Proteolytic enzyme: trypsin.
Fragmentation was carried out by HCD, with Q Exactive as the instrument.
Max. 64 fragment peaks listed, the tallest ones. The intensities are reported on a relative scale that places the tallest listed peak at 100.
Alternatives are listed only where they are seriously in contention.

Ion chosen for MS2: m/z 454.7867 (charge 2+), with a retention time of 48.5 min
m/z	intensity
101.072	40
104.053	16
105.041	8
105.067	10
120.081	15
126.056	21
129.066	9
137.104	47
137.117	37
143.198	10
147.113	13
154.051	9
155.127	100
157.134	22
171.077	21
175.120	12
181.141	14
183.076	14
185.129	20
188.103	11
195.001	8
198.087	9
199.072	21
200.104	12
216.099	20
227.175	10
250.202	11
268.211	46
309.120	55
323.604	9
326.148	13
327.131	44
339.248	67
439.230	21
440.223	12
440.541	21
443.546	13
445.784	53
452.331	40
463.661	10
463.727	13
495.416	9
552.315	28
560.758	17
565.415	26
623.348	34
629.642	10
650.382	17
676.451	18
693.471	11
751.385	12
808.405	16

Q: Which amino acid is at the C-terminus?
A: It is lysine (K).

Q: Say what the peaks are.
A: 155.127 (y1), 268.211 (y2), 339.248 (y3), 452.331 (y4), 565.415 (y5), 693.471 (y6), 216.099 (b2), 137.117 (y1-H2O), 250.202 (y2-H2O), 676.451 (y6-NH3), 198.087 (b2-H2O), 199.072 (b2-NH3), 326.148 (b3-H2O), 327.131 (b3-NH3), 439.230 (b4-H2O), 552.315 (b5-H2O), 623.348 (b6-H2O), 101.072 (a1), 188.103 (a2), 445.784 (parent-H2O^2), 157.134 (LA-CO internal), 185.129 (LA internal), 227.175 (LL internal)

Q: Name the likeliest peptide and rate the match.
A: QSQLLALK[Label:13C(6)15N(2)] - 99%

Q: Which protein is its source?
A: CDK5 regulatory subunit-associated protein 3 (CDK5RAP3, Q96JB5), residues 443 to 450.